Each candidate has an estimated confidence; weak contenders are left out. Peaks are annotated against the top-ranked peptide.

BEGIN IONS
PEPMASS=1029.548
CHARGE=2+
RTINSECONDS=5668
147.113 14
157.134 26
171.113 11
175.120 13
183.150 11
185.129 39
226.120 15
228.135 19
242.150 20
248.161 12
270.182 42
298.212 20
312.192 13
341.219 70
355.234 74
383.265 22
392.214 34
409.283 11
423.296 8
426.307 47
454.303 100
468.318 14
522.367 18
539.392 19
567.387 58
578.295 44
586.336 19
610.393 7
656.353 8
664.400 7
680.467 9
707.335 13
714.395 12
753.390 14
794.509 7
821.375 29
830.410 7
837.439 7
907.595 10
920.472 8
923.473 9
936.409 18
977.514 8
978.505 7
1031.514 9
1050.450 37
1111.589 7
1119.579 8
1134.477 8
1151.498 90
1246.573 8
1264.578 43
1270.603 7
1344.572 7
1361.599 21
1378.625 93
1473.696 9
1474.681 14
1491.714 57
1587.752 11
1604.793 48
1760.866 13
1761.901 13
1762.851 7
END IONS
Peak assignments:
y1 +K 147.113
y2 +T 248.161
y4 +GS 392.214
y5 +W 578.295
y6 +E 707.335
y7 +N 821.375
y8 +D 936.409
y9 +N 1050.450
y10 +T 1151.498
y11 +L 1264.578
y12 +N 1378.625
y13 +L 1491.714
y14 +L 1604.793
y16 +GV 1760.866
b2 +AI 185.129
b3 +I 298.212
b4 +G 355.234
b5 +V 454.303
b6 +L 567.387
b7 +L 680.467
b8 +N 794.509
b9 +L 907.595
y10-NH3 1134.477
y11-H2O 1246.573
y12-NH3 1361.599
y13-H2O 1473.696
y13-NH3 1474.681
y14-NH3 1587.752
a2 157.134
a5 426.307
a6 539.392
int(IG) 171.113
int(LN) 228.135
int(IGV) 270.182
int(LLN) 341.219
int(IIGV) 383.265
Peptide matches: {"AIIGVLLNLTNDNEWGSTK": 0.99}
Mods: none | Chemical formula: C91H148N24O30 | Bonds covered: 16 of 18 | Protein match: Wings apart-like protein homolog (Wapl, Q65Z40) | Measured neutral mass: 2057.081 Da

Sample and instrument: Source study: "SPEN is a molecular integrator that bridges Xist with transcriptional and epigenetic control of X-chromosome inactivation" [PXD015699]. In terms of species, the sample is from Mus musculus. Conditions of this sample: material: nuclear extract; extract: GFP-trap immunoprecipitate. The digest was prepared with trypsin. The peptide ions were fragmented by HCD; the mass spectrometer was Q Exactive HF-X.